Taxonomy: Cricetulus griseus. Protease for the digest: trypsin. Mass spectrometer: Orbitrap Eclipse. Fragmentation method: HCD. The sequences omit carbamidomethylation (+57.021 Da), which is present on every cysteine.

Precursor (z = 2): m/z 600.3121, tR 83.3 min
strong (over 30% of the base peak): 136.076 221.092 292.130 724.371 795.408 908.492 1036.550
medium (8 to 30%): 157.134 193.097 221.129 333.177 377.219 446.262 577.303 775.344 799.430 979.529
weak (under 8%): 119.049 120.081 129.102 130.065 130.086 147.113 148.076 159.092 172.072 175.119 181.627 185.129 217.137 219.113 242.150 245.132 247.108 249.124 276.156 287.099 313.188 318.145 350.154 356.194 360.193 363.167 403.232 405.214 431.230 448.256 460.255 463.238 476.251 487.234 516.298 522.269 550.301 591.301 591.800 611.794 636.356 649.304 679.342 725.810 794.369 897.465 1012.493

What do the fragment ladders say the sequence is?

The neutral mass of the precursor (m/z 600.3121, 2+) is 1198.610 Da.

y ions, from the C-terminus, starting at water plus a proton (19.018):
y1 147.113: +128.095 = K
y2 276.156: +129.043 = E
y3 333.177: +57.021 = G
y4 446.262: +113.085 = L/I
y5 577.303: +131.041 = M
y6 724.371: +147.068 = F
y7 795.408: +71.037 = A
y8 908.492: +113.084 = L/I
y9 979.529: +71.037 = A
y10 1036.550: +57.021 = G
Step from the last y ion to MH+: 163.07 = Y

Start at 1.007 (a proton) and follow the b series from the N-terminus:
b2 221.092: +220.085 = maybe G + Y; order not shown
b3 292.130: +71.038 = A
b4 405.214: +113.084 = L/I
b5 476.251: +71.037 = A

The peptide comes out as YGALAFMLGEK, calculated mass 1198.606 Da. Note that the steps do not separate L from I.

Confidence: 99%
Labelled peaks:
F immonium 120.081
y1-H2O 129.102
y1-NH3 130.086
Y immonium 136.076
y1 147.113
int AL-CO 157.134
int AL 185.129
a2 193.097
int ML-CO 217.137
int AF 219.113
b2 221.092
int GAL 242.150
int ML 245.132
y2 276.156
b3 292.130
int GALA 313.188
y3 333.177
int AFM 350.154
a4 377.219
int ALAF 403.232
b4 405.214
y4 446.262
a5 448.256
int LAFM 463.238
b5 476.251
y5 577.303
parent-H2O 2+ 591.301
parent-NH3 2+ 591.800
y6 724.371
y7 795.408
y8 908.492
y9 979.529
y10 1036.550